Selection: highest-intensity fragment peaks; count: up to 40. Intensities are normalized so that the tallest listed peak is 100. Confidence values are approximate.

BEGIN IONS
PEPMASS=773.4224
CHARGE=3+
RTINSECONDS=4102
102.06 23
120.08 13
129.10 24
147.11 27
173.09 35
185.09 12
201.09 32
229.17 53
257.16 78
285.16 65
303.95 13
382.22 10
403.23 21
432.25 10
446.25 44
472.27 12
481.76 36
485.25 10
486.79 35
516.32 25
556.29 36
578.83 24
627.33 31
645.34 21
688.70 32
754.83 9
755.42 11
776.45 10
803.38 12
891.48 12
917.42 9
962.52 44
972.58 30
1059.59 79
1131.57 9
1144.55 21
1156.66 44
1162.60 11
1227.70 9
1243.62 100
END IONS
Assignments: 102.06 -> imm E, 120.08 -> imm F, 129.10 -> y1-18, 147.11 -> y1, 173.09 -> a2, 201.09 -> b2, 472.27 -> internal PAFR, 486.79 -> y9^2+, 578.83 -> y11^2+, 776.45 -> y7, 972.58 -> y9, 1156.66 -> y11, 1162.60 -> b11, 1227.70 -> y12
Top candidate: AEPAFRPPPQAPSPVNTSTLLK
P(correct): 0.90
Modified residues: none; Precursor mass error: +1.0 ppm; Intensity explained: 29%; Bonds covered: 6 of 21; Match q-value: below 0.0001; Protein's organism: Mus musculus; Measured neutral mass: 2317.245 Da

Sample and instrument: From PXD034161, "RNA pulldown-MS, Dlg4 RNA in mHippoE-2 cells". Organism: Mus musculus. The sample: strain: mHippoE-2; material: hippocampal cell line lysate; extract: RNA pulldown, streptavidin-agarose, biotin elution. Protein digestion was performed with trypsin. MS instrument: Q Exactive HF.